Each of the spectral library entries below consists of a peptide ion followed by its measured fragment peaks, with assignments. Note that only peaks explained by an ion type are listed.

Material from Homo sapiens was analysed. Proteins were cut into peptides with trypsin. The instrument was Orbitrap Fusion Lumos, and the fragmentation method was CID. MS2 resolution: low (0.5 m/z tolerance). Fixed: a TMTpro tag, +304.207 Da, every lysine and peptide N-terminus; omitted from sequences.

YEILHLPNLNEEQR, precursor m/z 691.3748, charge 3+
(303.00,5) <y2>,
(432.13,2) <y3>,
(480.60,100) <b5²⁺>,
(500.13,11) <y8²⁺>,
(537.20,51) <b6²⁺>,
(556.80,4) <y9²⁺>,
(585.73,3) <b7²⁺>,
(597.27,6) <b2>,
(675.13,3) <y5>,
(710.13,7) <b3>,
(738.40,3) <y12²⁺>,
(823.27,36) <b4>,
(885.27,11) <b12²⁺ or y7-NH3>,
(902.20,2) <y7>,
(960.40,7) <b5>,
(999.27,81) <y8>,
(1000.27,20) <y8 iso1>,
(1073.47,6) <b6>,
(1074.40,3) <b6 iso1>,
(1112.47,10) <y9>
Estimated probability: 0.99